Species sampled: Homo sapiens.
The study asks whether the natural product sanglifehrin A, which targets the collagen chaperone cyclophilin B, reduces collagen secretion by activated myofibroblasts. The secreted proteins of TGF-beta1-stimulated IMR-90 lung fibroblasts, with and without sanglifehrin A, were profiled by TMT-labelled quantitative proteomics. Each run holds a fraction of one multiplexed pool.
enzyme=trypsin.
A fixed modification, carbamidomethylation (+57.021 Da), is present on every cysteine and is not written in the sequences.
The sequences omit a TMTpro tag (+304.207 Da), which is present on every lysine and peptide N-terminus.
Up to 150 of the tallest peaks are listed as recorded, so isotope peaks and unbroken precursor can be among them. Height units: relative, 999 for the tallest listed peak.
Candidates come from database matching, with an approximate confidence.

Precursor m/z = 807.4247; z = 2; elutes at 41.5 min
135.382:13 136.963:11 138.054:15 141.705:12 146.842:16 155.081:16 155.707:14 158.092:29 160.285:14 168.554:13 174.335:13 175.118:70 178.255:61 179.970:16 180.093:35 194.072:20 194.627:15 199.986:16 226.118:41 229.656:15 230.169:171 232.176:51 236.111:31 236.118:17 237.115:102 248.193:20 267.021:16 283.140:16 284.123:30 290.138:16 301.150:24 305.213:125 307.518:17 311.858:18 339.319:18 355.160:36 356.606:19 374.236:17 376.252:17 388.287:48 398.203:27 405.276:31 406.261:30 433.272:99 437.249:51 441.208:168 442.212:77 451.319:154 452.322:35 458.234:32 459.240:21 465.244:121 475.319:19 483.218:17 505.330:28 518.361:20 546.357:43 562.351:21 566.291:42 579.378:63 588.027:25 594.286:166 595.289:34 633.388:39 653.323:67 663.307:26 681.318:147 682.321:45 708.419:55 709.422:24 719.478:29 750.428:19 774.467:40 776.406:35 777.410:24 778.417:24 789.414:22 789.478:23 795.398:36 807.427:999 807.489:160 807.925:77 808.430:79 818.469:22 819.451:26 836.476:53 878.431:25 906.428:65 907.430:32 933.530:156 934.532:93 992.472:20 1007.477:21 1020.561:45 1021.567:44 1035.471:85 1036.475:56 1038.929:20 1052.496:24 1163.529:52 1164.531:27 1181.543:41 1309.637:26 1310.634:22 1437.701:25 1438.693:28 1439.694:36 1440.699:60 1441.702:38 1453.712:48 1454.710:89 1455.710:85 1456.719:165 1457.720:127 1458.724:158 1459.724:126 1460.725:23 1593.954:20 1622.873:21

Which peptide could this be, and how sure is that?
CESPQEQK, probability 99%

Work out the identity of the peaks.
m/z 451.319: y1
m/z 579.378: y2
m/z 708.419: y3
m/z 836.476: y4
m/z 933.530: y5
m/z 1020.561: y6
m/z 465.244: b1
m/z 594.286: b2
m/z 681.318: b3
m/z 906.428: b5
m/z 1035.471: b6
m/z 1163.529: b7
m/z 562.351: y2-NH3
m/z 818.469: y4-H2O
m/z 819.451: y4-NH3
m/z 663.307: b3-H2O
m/z 437.249: a1
m/z 566.291: a2
m/z 653.323: a3
m/z 878.431: a5
m/z 1007.477: a6
m/z 807.427: precursor++
m/z 355.160: internal PQE
m/z 483.218: internal PQEQ
m/z 305.213: intact tag
m/z 452.322: y1 M+1
m/z 595.289: b2 M+1
m/z 682.321: b3 M+1
m/z 709.422: y3 M+1
m/z 807.925: precursor++ M+1
m/z 808.430: precursor++ M+2
m/z 907.430: b5 M+1
m/z 934.532: y5 M+1
m/z 1021.567: y6 M+1
m/z 1036.475: b6 M+1
m/z 1164.531: b7 M+1

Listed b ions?
b1, b2, b3, b5, b6 and b7.

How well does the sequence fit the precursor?
Calculated m/z 807.4261 implies an error of -1.7 ppm.

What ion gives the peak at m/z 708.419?
The signal at m/z 708.419 is annotated y3: the last 3 residues (EQK), charge 1+.

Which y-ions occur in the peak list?
y1, y2, y3, y4, y5 and y6.